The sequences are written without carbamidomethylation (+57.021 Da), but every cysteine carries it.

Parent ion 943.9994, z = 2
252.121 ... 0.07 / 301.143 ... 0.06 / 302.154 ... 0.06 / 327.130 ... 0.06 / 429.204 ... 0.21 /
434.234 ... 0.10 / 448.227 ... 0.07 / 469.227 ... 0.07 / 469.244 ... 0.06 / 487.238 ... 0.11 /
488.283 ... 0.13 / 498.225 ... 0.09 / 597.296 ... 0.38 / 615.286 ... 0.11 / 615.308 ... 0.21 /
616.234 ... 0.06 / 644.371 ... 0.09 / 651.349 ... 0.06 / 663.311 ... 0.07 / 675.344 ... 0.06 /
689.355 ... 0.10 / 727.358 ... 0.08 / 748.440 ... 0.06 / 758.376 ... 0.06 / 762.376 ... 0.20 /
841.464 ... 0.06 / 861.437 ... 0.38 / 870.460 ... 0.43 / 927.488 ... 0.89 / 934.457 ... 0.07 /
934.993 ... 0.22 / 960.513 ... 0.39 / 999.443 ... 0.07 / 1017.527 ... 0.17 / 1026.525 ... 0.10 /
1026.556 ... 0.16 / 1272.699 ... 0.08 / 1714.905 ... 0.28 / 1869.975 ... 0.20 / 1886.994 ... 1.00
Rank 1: TAQGASVFVVGPEGVLEAR
Estimated probability: 99%
Could also be: none close
Molecular formula: C83H135N23O27; Calculated monoisotopic mass: 1885.9898 Da; Precursor error: -2.9 ppm; Explained intensity: 75%; Cleavages seen: 9 of 18; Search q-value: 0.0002; From protein: Efflux transporter, RND family, MFP subunit (Amuc_0889, B2UQI7); Residues: 315-333; Protein's organism: Akkermansia muciniphila; Order taken from the database: T1-A2, Q3-A5, S6-V7, P12-E13, G14-V15, L16-R19
Peak annotations: 429.204 (b5), 488.283 (y4), 498.225 (b6-H2O), 597.296 (b7-H2O), 615.308 (b7), 644.371 (y6), 762.376 (b8), 861.437 (b9), 870.460 (y8), 927.488 (y9), 934.993 (p-H2O²⁺), 960.513 (b10), 1017.527 (b11), 1026.556 (y10), 1272.699 (y12), 1714.905 (y17), 1886.994 (p)

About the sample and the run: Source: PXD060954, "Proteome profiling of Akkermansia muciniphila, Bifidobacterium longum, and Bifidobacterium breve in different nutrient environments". The sample under study is from Akkermansia muciniphila ATCC BAA-835. Digestion: trypsin. Instrument used: timsTOF Pro.